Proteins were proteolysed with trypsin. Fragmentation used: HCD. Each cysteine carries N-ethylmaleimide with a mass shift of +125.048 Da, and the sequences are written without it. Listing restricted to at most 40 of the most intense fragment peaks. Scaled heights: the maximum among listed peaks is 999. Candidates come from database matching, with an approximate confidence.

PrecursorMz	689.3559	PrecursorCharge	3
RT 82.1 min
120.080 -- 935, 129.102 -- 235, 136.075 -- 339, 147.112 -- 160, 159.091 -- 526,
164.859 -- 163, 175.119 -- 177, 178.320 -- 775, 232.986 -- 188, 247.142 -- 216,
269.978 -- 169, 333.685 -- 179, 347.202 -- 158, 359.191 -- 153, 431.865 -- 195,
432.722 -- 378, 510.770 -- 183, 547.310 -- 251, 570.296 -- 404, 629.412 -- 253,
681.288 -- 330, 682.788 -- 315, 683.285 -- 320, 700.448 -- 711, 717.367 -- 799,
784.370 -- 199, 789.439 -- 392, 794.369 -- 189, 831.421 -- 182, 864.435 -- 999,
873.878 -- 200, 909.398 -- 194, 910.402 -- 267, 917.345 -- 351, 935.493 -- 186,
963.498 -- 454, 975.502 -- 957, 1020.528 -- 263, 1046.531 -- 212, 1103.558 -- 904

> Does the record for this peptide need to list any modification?
No modification to report.

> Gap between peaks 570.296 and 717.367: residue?
Spacing 147.071 -> phenylalanine (F), residue mass 147.068.

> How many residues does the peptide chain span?
Residues: 19.

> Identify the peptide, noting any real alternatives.
REGQVFFVGAGEEISIEAK (0.99)

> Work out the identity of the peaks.
120.08 imm(F)
129.10 y1-H2O
147.11 y1
247.14 internal VF
359.19 b6²⁺
432.72 b7²⁺
510.77 b9²⁺
547.31 y5
570.30 b5
717.37 b6
789.44 y7
864.44 b7
963.50 b8
975.50 y9
1020.53 b9
1046.53 y10
1103.56 y11